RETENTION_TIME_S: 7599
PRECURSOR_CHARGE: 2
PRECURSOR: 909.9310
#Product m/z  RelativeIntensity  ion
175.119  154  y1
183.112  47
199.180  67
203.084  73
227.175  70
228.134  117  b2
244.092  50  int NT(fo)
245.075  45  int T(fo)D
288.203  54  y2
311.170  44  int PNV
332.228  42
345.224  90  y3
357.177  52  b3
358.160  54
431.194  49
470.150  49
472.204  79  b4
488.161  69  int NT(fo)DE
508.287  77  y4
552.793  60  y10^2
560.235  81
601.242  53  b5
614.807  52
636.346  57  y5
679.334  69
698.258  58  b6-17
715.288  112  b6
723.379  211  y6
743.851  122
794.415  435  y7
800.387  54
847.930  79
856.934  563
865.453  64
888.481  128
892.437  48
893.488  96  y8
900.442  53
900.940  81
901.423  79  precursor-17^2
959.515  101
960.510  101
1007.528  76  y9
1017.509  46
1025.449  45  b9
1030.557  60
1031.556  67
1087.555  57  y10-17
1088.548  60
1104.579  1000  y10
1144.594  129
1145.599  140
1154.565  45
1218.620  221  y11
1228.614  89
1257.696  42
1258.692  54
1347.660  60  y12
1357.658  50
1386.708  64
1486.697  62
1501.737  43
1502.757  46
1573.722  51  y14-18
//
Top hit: LNT(fo)DENPNVASQYGIR
Estimated probability: 85%
Elemental formula: C76H119N23O29 | Calculated monoisotopic mass: 1817.8544 Da | Precursor mass error: -3.8 ppm | Measured neutral mass: 1817.847 Da | Residues whose order the peaks leave open: L1-N2

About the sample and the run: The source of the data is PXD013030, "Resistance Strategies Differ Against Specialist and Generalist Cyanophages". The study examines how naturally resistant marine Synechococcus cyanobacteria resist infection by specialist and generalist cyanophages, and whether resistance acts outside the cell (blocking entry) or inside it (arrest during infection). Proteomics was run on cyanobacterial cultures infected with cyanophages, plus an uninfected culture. Digestion enzyme: trypsin. Acquired on Q Exactive with HCD.